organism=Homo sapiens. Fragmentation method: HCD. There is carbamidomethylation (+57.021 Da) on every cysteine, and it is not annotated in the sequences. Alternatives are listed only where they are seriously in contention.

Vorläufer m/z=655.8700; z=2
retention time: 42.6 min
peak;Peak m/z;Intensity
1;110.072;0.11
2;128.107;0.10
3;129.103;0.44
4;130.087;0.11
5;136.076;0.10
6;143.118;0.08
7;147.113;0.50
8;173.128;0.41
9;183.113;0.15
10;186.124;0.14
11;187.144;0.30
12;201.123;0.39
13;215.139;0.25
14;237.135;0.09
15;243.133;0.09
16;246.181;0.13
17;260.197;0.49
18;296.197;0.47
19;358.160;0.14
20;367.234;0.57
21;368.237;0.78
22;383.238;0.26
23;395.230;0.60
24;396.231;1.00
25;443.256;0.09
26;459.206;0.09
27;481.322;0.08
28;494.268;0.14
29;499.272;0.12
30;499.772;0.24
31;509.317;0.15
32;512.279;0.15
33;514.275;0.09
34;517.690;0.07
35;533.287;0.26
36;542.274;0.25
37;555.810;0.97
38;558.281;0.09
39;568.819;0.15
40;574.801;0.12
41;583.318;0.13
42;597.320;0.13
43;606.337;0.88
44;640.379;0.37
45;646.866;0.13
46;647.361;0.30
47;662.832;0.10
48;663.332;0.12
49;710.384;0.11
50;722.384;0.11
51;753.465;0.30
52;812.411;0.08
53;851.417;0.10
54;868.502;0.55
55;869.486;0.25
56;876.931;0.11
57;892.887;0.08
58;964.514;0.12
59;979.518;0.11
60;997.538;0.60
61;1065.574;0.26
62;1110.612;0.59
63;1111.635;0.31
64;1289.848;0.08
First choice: VTLEDIKEHVK
Estimated confidence: 99%
Modifications: none | Error: +1.0 ppm | Matched intensity: 59% | Bond coverage: 10 of 10 | Protein match: 26S proteasome non-ATPase regulatory subunit 3 (PSMD3, O43242) | Location: 70-80 | Protein's organism: Homo sapiens | Order not fixed by the main ion series: none
Assignments: immonium H at 110.072, y1-18 at 129.103, y1-17 at 130.087, y1 at 147.113, a2 at 173.128, b2-18 at 183.113, internal TL-28 at 187.144, b2 at 201.123, internal TL at 215.139, internal HV at 237.135, internal LE at 243.133, y2 at 246.181, b3-18 at 296.197, internal LED at 358.160, y3 at 383.238, b4 at 443.256, y4-18 at 494.268, y8^2+ at 499.272, y4 at 512.279, b9^2+ at 533.287, y9^2+ at 555.810, b5 at 558.281, y10-18^2+ at 597.320, y10^2+ at 606.337, y5 at 640.379, p-18^2+ at 646.866, p-17^2+ at 647.361, y6 at 753.465, y7 at 868.502, y8-18 at 979.518, y8 at 997.538, b9 at 1065.574, y9 at 1110.612